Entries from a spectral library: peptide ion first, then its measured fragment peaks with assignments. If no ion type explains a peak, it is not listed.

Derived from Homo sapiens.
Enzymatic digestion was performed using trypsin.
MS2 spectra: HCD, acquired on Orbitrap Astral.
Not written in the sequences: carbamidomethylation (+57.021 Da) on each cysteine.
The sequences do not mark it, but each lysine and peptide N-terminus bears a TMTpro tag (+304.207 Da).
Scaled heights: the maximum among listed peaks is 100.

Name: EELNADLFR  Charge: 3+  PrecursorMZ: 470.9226
158.0920 15 y1-NH3
175.1182 26 y1
228.1328 5 LN internal
305.1591 9 y2-NH3
305.2130 12 intact tag
322.1856 14 y2
359.6767 5 y6-NH3++
368.1897 8 y6++
418.2452 11 y3-NH3
434.2560 62 b1
435.2690 72 y3
532.2901 5 y4-H2O
545.2900 9 b2-H2O
550.2969 66 y4
563.2986 100 b2
621.3347 60 y5
648.3853 8 a3
676.3846 43 b3
718.3513 16 y6-NH3
735.3765 50 y6
Estimated probability: 99%